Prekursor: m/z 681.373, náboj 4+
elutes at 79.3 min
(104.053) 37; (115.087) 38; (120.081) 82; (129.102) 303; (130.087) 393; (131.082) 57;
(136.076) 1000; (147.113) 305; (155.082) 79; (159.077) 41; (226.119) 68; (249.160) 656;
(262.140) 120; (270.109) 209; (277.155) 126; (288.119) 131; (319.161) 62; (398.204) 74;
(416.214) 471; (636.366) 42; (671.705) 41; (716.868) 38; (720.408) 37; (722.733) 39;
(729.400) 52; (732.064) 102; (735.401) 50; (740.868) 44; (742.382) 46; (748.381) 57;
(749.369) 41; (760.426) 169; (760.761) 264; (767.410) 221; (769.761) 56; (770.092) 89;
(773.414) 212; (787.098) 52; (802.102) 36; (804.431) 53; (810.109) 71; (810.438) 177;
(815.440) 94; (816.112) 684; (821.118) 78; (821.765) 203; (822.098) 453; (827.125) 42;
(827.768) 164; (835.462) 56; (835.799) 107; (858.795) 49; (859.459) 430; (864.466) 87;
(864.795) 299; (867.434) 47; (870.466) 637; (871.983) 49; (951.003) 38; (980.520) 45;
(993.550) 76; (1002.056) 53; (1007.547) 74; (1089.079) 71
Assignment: IYSAERFLIATGERPRYLGIPGDK
ID confidence: near certain, 99%
Other contenders: none
Elemental formula: C124H196N34O35 | Matched intensity: 68% | Bond coverage: 16 of 23 | Protein: Thioredoxin reductase 1, cytoplasmic (Txnrd1, Q9JMH6) | Protein positions: 265-288 | Protein's organism: Mus musculus | Precursor neutral mass: 2721.463 Da
Interpreted peaks:
136.076	imm. Y
816.112	y(22)³⁺
249.160	a(2)
870.466	y(23)³⁺
416.214	y(4)
859.459	b(23)³⁺
130.087	y(1)-NH3
147.113	y(1)
129.102	y(1)-H2O
270.109	internal-PGD
288.119	internal-SAE
277.155	b(2)
262.140	y(2)
732.064	b(19)³⁺
815.440	y(15)²⁺
770.092	b(20)³⁺ iso1
120.081	imm. F
155.082	internal-PG
821.118	b(22)³⁺
993.550	y(18)-NH3²⁺
398.204	y(4)-H2O
1089.079	b(19)-NH3²⁺
319.161	y(3)
131.082	internal-SA-CO
769.761	b(20)³⁺
1002.056	y(18)²⁺
804.431	b(14)²⁺
787.098	y(21)³⁺
729.400	y(13)²⁺
871.983	y(16)²⁺
867.434	b(7)
980.520	b(8)
636.366	y(11)²⁺
159.077	internal-SA
720.408	y(19)³⁺

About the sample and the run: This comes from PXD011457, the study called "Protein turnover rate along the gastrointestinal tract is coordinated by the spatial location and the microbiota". The material is from Mus musculus. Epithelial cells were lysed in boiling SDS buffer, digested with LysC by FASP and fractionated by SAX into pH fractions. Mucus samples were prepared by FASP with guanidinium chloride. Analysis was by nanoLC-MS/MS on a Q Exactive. Recorded for this sample: fraction: SAX fraction pH 3. Frag. method: HCD.